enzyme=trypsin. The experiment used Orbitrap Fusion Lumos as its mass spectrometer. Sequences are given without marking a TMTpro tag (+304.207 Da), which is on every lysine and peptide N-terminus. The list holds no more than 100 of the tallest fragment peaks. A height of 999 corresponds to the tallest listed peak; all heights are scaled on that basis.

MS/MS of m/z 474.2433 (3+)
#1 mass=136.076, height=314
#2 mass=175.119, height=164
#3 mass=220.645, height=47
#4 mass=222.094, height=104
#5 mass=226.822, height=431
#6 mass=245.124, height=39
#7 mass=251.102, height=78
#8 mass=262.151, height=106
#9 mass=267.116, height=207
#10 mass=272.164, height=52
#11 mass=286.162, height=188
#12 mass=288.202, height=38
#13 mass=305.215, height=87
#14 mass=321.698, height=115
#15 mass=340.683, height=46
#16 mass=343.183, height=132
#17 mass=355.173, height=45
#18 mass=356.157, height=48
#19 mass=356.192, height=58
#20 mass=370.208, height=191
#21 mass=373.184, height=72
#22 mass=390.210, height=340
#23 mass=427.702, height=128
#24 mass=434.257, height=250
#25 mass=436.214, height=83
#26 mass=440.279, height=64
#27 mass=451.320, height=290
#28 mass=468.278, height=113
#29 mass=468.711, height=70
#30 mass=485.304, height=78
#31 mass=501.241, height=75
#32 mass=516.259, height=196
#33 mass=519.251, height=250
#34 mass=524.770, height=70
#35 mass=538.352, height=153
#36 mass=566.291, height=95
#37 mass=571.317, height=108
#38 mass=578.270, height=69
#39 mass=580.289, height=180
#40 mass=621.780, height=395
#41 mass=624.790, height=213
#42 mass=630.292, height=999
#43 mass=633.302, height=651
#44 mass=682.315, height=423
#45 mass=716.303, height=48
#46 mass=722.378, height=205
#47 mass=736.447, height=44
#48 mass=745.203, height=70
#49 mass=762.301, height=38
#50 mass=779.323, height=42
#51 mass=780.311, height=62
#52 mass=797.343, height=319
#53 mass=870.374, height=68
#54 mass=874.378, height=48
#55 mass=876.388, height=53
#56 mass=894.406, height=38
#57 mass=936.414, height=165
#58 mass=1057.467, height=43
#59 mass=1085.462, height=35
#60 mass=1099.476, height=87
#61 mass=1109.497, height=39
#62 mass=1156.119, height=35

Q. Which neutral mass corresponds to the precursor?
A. A neutral mass of 1419.708 Da follows from (m/z − 1.00728) × 3.

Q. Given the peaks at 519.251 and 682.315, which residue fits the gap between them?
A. Difference 163.064, in line with tyrosine (Y) (residue mass 163.063).

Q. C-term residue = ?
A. Arginine (R)

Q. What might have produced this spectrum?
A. YRDYEQSR
How sure: 0.99

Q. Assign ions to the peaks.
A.
y1 175.119
y2 262.151
y3 390.210
y4 519.251
y5 682.315
y6 797.343
b1 468.278
b3^2 370.208
b5^2 516.259
b6^2 580.289
y2-NH3 245.124
y3-NH3 373.184
y4-H2O 501.241
y6-NH3 780.311
y7-NH3 936.414
y7-NH3^2 468.711
b3-NH3 722.378
a1 440.279
Y immonium 136.076
intact tag 305.215

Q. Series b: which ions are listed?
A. b1, b3, b5 and b6.

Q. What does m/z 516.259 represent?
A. m/z 516.259 = b5^2; the first 5 residues (YRDYE), charge 2+.

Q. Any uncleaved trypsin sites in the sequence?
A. Yes; the enzyme missed 1, after R2.

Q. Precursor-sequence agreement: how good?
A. Error +0.9 ppm vs. calculated m/z 474.2429.